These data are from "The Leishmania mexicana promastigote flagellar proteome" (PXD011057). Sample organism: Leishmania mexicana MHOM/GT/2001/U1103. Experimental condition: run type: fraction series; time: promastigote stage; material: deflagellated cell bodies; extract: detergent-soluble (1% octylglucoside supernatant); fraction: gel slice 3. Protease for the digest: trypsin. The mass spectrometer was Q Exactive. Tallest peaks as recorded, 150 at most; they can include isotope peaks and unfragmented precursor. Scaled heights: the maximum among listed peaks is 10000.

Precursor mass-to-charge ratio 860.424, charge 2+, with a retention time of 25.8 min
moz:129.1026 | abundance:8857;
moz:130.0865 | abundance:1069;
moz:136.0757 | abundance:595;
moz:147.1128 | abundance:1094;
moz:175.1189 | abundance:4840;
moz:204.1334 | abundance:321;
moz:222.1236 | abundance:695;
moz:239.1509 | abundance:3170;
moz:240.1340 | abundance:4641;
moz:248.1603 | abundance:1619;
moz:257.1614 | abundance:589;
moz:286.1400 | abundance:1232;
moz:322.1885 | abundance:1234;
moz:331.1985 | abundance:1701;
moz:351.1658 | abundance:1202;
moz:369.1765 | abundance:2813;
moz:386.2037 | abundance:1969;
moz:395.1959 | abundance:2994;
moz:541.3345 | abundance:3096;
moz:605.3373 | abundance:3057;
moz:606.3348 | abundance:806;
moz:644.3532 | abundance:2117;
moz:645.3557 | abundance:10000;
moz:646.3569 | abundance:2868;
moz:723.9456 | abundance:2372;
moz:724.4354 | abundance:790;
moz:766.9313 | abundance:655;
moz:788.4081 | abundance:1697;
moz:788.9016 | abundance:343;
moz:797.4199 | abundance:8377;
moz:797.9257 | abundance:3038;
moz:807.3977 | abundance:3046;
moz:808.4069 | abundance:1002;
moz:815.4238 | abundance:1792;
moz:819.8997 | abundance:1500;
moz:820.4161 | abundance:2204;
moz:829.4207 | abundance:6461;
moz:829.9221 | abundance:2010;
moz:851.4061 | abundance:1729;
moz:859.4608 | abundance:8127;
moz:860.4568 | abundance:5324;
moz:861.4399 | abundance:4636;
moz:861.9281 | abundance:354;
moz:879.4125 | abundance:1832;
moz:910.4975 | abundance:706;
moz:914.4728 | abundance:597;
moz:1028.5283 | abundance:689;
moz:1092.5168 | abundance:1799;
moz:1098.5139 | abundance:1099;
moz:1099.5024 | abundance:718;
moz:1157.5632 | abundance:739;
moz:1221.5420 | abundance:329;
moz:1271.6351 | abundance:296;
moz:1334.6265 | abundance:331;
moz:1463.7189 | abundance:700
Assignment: QKELENVC(+57.02)NPIM(+15.99)TK 0.99
Modified residues: carbamidomethylation on C8 and oxidation on M12 | Formula: C71H122N20O25S2 | Matched intensity: 33% | Order not shown by the fragments: Q1-K2, L4-E5, N6-V7, C8-N9, P10-I11
Annotated peaks: 129.1026: y1-H2O, 130.0865: y1-NH3, 147.1128: y1, 239.1509: b2-H2O, 240.1340: b2-NH3, 248.1603: y2, 257.1614: b2, 331.1985: y3-CH4SO, 369.1765: b3-NH3, 386.2037: b3, 395.1959: y3, 541.3345: y5-CH4SO, 605.3373: y5, 879.4125: y7, 914.4728: y8-CH4SO, 1092.5168: y9, 1157.5632: y10-CH4SO